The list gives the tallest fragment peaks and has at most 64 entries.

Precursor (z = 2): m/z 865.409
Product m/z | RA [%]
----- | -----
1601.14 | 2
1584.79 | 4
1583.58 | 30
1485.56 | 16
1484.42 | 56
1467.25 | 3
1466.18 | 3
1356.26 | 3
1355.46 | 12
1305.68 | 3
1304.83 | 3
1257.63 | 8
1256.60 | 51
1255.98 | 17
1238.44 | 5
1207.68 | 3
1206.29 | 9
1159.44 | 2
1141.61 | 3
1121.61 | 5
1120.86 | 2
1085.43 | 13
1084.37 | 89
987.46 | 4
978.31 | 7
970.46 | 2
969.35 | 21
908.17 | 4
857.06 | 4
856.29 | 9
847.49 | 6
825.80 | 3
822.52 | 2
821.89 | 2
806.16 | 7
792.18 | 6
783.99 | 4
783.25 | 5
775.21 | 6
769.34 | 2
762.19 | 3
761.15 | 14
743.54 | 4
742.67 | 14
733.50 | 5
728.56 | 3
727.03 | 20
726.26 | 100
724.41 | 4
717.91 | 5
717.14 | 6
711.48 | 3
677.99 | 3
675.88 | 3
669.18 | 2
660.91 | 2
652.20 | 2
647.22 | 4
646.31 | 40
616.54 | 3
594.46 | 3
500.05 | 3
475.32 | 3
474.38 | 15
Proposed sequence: YDTTQGRFN(+0.98)GDVEVK (prob. 99%)
Modified residues: deamidation on N9
Calculated mass: 1728.7955 Da
Explained intensity: 73%
Bond coverage: 9 of 14
Protein: Glyceraldehyde-3-phosphate dehydrogenase (C8U37_105161, A0A2T5IN64)
Taxon: Trichococcus patagoniensis
Neutral mass: 1728.803 Da
Order taken from the database: Y1-D2, T4-Q5, G6-F8, G10-D11
Interpreted peaks: y13++ = 726.26, b9 = 1084.37, b13 = 1484.42, b11 = 1256.60, y6 = 646.31, b14 = 1583.58, b8 = 969.35, b13 13C = 1485.56, y4 = 474.38, b13++ = 742.67, y7 = 761.15, b9 13C = 1085.43, b12 = 1355.46, parent-H2O++ = 856.29, b11 13C = 1257.63, b11-H2O = 1238.44, y10 = 1121.61, y6 13C = 647.22, y12++ = 675.88, y7 13C = 762.19, y4 13C = 475.32, b8 13C = 970.46

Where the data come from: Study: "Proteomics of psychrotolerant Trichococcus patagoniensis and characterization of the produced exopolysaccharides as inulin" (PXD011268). Sample species: Trichococcus patagoniensis. The study examines cold adaptation in the psychrotolerant bacterium Trichococcus patagoniensis, which grows best at 30 °C but can grow below 0 °C and produces exopolysaccharide in the cold. Proteomes of cells grown at 0 °C and 30 °C were compared in quadruplicate cultures. Each sample was split into 4 gel slices, and the exopolysaccharide was characterised. Experimental condition: strain: DSM 18806T; material: cells; treatment: growth at 30 °C; extract: French press lysate, in-gel tryptic digest; fraction: gel slice c. The proteins were cleaved with trypsin. Spectra were recorded on LTQ Orbitrap using CID fragmentation. Fragments were measured at unit resolution, so match them within 0.5 m/z.